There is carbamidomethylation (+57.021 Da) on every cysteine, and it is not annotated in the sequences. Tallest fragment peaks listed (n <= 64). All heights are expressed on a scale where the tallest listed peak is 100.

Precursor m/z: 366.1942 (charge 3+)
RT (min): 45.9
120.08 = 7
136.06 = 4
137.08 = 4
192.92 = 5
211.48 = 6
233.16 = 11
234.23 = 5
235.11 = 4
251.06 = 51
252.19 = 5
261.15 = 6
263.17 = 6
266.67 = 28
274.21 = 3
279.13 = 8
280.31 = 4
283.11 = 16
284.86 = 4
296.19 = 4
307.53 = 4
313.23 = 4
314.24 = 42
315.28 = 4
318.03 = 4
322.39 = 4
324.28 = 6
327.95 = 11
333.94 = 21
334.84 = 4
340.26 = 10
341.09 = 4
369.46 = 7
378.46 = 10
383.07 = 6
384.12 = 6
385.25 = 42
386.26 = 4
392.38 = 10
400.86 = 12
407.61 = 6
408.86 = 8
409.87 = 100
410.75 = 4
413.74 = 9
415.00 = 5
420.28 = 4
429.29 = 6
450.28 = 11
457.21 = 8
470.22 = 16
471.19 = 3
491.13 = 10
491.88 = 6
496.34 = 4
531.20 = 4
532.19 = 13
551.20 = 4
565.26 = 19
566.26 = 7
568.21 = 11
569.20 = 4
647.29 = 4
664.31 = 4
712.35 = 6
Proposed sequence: DPGDFVPALR[+10.0083], confident
Modifications: a heavy SILAC label on R10
Theoretical neutral mass: 1095.5588 Da
Matched intensity: 24%
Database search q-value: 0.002
Organism: Homo sapiens
Peak assignments:
385.25,b4
266.67,b5^2
565.26,y5
283.11,y5^2
532.19,b5
491.13,y9^2
457.21,b9^2
120.08,imm F
566.26,y5 M+1
712.35,y6
386.26,b4 M+1

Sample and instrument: This one is from Homo sapiens. Peptides were generated by digestion with trypsin. The fragmentation method was CID, and the measurements were made on LTQ Orbitrap Velos. Fragment masses are of low resolution, good to about 0.5 m/z.